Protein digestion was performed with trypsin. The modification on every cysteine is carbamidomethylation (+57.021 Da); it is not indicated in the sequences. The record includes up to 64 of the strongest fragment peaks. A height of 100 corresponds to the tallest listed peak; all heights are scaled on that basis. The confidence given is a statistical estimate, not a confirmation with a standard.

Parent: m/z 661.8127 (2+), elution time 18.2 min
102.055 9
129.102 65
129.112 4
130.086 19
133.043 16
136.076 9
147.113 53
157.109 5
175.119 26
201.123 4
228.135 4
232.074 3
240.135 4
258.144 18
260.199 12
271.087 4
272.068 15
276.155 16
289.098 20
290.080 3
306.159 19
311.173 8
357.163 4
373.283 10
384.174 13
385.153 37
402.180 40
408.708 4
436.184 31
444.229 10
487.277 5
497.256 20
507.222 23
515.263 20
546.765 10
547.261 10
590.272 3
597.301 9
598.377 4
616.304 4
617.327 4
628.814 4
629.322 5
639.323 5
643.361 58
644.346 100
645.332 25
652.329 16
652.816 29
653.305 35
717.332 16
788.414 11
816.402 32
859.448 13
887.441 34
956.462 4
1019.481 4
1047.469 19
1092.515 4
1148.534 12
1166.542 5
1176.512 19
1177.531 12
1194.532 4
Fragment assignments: 147.113 y1 +K | 276.155 y2 +E | 436.184 y3 +C | 507.222 y4 +A | 717.332 b6 | 816.402 b7 +V | 408.708 b7 2+ | 887.441 b8 +A | 1047.469 b9 +C | 1176.512 b10 +E | 129.102 y1-H2O | 130.086 y1-NH3 | 258.144 y2-H2O | 129.112 a1 | 859.448 a8 | 1019.481 a9 | 653.305 parent-NH3 2+ | 228.135 int. GVA | 102.055 E immonium | 133.043 C(cam) immonium
Candidate: RCETLGVACEK (99%)
Error: -0.8 ppm
Residues the ladder does not order: R1-G6